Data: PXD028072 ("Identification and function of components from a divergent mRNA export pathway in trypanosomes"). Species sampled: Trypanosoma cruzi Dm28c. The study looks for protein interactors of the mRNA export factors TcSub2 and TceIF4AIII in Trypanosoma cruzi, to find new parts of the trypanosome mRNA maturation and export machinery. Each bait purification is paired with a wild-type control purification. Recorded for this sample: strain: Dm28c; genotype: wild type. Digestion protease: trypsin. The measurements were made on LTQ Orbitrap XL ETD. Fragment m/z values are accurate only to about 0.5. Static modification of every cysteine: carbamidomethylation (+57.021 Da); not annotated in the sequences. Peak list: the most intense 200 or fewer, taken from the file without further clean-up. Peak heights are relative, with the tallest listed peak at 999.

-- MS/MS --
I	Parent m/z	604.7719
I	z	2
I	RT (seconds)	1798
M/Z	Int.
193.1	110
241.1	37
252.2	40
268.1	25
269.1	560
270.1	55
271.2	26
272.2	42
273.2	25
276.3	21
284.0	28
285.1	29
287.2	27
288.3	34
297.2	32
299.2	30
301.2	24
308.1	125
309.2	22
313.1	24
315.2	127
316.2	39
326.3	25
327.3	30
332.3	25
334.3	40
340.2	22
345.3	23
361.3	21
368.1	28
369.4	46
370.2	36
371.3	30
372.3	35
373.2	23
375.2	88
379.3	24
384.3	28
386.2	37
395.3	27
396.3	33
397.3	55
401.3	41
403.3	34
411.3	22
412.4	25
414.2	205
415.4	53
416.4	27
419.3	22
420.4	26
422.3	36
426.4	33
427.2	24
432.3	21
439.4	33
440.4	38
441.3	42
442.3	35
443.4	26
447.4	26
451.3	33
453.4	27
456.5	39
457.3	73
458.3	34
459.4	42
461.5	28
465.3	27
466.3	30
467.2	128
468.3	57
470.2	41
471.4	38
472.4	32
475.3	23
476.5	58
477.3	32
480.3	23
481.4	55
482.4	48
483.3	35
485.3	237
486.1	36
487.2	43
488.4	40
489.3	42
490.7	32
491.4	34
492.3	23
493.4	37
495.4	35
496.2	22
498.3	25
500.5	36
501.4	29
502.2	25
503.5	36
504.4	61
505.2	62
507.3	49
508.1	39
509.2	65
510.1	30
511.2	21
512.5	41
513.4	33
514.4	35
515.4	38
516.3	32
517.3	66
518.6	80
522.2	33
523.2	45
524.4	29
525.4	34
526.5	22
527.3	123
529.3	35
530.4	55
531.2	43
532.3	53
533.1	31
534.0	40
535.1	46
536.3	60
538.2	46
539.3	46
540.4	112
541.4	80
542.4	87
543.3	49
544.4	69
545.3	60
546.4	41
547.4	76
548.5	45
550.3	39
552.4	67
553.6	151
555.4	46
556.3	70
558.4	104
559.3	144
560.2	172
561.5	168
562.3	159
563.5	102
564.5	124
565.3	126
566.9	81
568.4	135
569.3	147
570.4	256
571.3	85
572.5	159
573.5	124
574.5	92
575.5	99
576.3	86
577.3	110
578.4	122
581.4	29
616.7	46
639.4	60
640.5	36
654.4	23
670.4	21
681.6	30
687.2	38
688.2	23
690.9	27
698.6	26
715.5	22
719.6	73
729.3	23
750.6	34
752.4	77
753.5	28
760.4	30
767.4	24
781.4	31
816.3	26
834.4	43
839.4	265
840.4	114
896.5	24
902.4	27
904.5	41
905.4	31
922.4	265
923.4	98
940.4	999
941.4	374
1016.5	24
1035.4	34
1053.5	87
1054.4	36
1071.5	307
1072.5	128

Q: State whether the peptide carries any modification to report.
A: No.

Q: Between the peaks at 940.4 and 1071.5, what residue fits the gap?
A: A difference of 131.1 is observed; it matches methionine (M), residue mass 131.0.

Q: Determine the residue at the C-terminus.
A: R, arginine.

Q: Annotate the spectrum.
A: 269.1 b2, 375.2 y3, 834.4 b7, 839.4 y7, 840.4 y7 13C, 922.4 y8-18, 923.4 y8-18 13C, 940.4 y8, 941.4 y8 13C, 1053.5 y9-18, 1071.5 y9, 1072.5 y9 13C

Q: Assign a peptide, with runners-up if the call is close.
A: HMTSFTEAER, 99%

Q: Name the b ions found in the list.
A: b2 and b7.

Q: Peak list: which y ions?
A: y3, y7, y8 and y9.

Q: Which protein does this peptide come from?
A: 25 kDa elongation factor 1-beta (P34827), residues 53 to 62; the same sequence is also encoded elsewhere (other genes: 1).

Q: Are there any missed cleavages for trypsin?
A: Zero missed sites.